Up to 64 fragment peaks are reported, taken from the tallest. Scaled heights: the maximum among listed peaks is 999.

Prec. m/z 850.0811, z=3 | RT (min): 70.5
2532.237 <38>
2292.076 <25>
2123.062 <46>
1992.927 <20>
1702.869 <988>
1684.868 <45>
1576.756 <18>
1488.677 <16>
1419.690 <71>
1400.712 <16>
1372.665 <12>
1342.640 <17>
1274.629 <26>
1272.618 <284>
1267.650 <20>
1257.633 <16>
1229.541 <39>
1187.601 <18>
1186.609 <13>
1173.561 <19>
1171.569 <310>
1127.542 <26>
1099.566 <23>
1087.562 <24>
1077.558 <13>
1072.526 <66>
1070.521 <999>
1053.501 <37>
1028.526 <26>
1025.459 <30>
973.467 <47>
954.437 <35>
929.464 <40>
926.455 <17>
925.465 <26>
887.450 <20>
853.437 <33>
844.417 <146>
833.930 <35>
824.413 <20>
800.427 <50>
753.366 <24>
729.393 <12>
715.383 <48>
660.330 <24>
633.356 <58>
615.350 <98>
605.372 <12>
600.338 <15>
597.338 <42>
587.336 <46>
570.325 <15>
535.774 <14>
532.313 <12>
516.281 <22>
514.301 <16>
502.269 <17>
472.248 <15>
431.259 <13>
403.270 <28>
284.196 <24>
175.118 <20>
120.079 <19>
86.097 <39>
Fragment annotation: 175.12 is y1 | 472.25 is y4 | 600.34 is y5 | 729.39 is y6 | 800.43 is y7 | 929.46 is y8 | 1028.53 is y9 | 1099.57 is y10 | 1186.61 is y11 | 1257.63 is y12 | 1372.67 is y13 | 1576.76 is y15 | 1992.93 is y19 | 2292.08 is y22 | 120.08 is b2-H2O^2 | 824.41 is b8-NH3 | 844.42 is parent-NH3^3 | 86.10 is immonium L/I
Proposed peptide: QKIADGDLMGFDASAVEAEKPEAR
Match confidence: strong, 90%
Mods: none | Chemical formula: C108H174N30O39S | Bonds covered: 14 of 23 | Observed mass: 2547.221 Da

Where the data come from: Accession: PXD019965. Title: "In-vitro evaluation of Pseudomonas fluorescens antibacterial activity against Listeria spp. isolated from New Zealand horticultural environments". The sample was prepared from Pseudomonas fluorescens. Sample conditions: material: cells; medium: BHI broth; time: 24 h growth; extract: whole-cell lysate, tryptic digest. The sample was digested using trypsin. Recorded on TripleTOF 6600.